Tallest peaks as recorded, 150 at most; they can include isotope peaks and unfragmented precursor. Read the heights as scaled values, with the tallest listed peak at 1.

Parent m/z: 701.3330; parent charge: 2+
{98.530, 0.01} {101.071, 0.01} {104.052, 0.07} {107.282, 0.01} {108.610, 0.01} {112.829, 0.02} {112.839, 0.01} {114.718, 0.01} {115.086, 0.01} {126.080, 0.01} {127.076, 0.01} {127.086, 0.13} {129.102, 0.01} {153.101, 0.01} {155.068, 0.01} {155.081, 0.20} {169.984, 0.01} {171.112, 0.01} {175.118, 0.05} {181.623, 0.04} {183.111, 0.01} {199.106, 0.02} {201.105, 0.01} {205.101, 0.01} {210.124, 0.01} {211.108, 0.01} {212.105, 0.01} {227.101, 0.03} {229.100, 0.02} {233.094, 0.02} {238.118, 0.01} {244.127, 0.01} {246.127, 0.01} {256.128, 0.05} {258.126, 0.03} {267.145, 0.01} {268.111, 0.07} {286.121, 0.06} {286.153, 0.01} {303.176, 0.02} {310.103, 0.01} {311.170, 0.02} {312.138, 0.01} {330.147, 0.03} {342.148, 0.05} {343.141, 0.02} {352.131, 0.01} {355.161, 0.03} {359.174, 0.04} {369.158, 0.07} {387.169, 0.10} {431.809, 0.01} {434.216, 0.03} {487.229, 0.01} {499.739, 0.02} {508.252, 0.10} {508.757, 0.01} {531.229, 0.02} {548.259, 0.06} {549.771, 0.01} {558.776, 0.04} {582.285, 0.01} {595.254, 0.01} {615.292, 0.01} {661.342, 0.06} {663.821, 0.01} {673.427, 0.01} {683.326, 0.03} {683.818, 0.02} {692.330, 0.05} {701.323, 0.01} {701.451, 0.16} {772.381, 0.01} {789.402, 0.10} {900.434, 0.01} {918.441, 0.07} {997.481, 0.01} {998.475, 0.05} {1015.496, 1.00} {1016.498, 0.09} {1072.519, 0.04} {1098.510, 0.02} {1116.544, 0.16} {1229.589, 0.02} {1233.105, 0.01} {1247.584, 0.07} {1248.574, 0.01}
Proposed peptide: GPMTPEQLNMQR
Match confidence: 99%
Modified residues: none
Chemical formula: C57H96N18O19S2
Precursor error: -1.9 ppm
Explained intensity: 81%
Bond coverage: 10 of 11
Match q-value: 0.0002
Order taken from the database: G1-P2
Assignments: 101.071 imm(Q), 104.052 imm(M), 127.086 a(2)+, 155.081 b(2)+, 171.112 TP-CO internal, 175.118 y(1)+, 199.106 TP internal, 201.105 PM-CO internal, 205.101 MT-CO internal, 227.101 PE internal, 229.100 PM internal, 233.094 MT internal, 258.126 a(3)+, 268.111 b(3)-H2O+, 286.121 b(3)+, 286.153 y(2)-NH3+, 303.176 y(2)+, 312.138 PMT-H2O internal, 330.147 PMT internal, 355.161 PEQ internal, 359.174 a(4)+, 369.158 b(4)-H2O+, 387.169 b(4)+, 434.216 y(3)+, 487.229 QLNM internal, 499.739 y(8)-NH3++, 508.252 y(8)++, 508.757 y(8)++ isotope, 531.229 y(4)-NH3+, 548.259 y(4)+, 549.771 y(9)-H2O++, 558.776 y(9)++, 582.285 PEQLN internal, 595.254 b(6)-H2O+, 615.292 y(10)-H2O++, 661.342 y(5)+, 663.821 y(11)-H2O++, 692.330 p-H2O++, 772.381 y(6)-NH3+, 789.402 y(6)+, 900.434 y(7)-H2O+, 918.441 y(7)+, 997.481 y(8)-H2O+, 998.475 y(8)-NH3+, 1015.496 y(8)+, 1016.498 y(8)+ isotope, 1116.544 y(9)+, 1247.584 y(10)+

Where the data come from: Organism(s): Arabidopsis thaliana. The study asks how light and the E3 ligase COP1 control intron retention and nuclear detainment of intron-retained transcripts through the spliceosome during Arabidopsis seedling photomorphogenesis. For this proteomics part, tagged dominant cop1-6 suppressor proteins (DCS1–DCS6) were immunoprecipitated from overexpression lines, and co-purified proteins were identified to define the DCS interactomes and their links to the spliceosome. The sample: genotype: DCS3 overexpression (HA tag); treatment: immunoprecipitation bait DCS3 (HA tag). Cleaved with trypsin. Instrument and fragmentation method: Orbitrap Fusion, HCD.